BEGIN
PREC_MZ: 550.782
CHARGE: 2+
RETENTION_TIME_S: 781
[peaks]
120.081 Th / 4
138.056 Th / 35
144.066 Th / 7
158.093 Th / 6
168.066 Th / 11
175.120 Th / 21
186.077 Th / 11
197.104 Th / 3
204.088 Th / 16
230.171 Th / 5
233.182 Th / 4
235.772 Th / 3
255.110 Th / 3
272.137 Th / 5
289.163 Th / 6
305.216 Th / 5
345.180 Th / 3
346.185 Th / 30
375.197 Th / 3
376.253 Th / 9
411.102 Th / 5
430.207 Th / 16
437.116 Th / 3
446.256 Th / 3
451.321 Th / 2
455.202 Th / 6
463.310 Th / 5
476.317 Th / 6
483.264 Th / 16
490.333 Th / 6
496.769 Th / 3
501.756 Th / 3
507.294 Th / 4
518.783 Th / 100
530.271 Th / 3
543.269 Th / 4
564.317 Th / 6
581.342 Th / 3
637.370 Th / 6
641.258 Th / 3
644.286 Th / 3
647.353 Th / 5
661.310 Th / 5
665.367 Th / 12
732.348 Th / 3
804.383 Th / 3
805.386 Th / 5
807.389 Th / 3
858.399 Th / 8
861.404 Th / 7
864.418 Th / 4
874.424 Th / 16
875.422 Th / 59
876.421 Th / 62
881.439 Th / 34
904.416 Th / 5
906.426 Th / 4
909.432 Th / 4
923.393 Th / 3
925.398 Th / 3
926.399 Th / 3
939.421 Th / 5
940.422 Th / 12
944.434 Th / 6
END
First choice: [TMTpro]-AMGTM[Oxidation]NR 0.90
Intensity explained: 29%; Neutral mass: 1099.549 Da
Peaks accounted for: y1-NH3 = 158.093, y1 = 175.120, y2-NH3 = 272.137, y2 = 289.163, whole tag = 305.216, b1 = 376.253, b2 = 507.294, parent-CH4SO 2+ = 518.783, y5-CH4SO = 530.271, b3 = 564.317, a4 = 637.370, b4-H2O = 647.353, y6-CH4SO = 661.310, b4 = 665.367

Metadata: The material is from Mus musculus. Hippocampal tissue fractions run on short gels, in-gel trypsin digestion, TMT18-plex labelling, pooled, basic pH RP fractionation, nano C18 90 min gradient LC-MS/MS on Orbitrap Exploris 480, data-dependent HCD. Sample conditions: run type: fraction series; material: hippocampus; fraction: 40. The digesting enzyme was trypsin. Setup: Orbitrap Exploris 480, HCD.